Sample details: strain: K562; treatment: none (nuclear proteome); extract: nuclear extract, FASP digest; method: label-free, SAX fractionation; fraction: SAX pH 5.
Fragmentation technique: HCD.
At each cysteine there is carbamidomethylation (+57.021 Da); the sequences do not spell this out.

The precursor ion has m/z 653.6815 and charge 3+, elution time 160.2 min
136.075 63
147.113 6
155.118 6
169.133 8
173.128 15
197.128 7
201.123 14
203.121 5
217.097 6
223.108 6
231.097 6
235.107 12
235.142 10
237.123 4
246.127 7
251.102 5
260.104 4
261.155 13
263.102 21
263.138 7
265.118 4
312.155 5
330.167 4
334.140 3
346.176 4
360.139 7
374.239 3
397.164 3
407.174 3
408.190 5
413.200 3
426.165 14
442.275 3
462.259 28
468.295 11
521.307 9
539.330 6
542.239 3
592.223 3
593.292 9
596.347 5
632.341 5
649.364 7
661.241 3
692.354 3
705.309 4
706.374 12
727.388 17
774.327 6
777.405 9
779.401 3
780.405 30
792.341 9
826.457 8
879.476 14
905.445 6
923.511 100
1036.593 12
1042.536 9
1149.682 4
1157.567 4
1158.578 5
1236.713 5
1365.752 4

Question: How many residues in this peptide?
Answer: The peptide is 17 residues long.

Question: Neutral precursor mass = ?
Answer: The neutral mass is 1958.023 Da, from (m/z − 1.00728) × 3.

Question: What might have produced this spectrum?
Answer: LSYTEESLLPVMQHLAK
Confidence in the match: 0.99

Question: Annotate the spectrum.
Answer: 147.113 y1 | 468.295 y4 | 596.347 y5 | 727.388 y6 | 826.457 y7 | 923.511 y8 | 462.259 y8++ | 1036.593 y9 | 1149.682 y10 | 1236.713 y11 | 1365.752 y12 | 201.123 b2 | 346.176 b3-H2O | 705.309 b6-H2O | 792.341 b7-H2O | 173.128 a2 | 169.133 internal-PV-CO | 197.128 internal-PV | 223.108 internal-SY-CO | 231.097 internal-TE | 237.123 internal-YT-CO | 251.102 internal-SY | 260.104 internal-MQ | 265.118 internal-YT | 312.155 internal-ESL-H2O | 330.167 internal-ESL | 360.139 internal-TEE | 397.164 internal-MQH | 136.075 immonium Y

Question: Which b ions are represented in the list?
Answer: b2.

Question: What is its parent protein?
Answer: G2/mitotic-specific cyclin-B1 (CCNB1, P14635), residues 369 to 385.

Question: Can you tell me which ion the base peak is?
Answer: The signal at m/z 923.511 corresponds to y8, namely the last 8 residues (PVMQHLAK), charge 1+.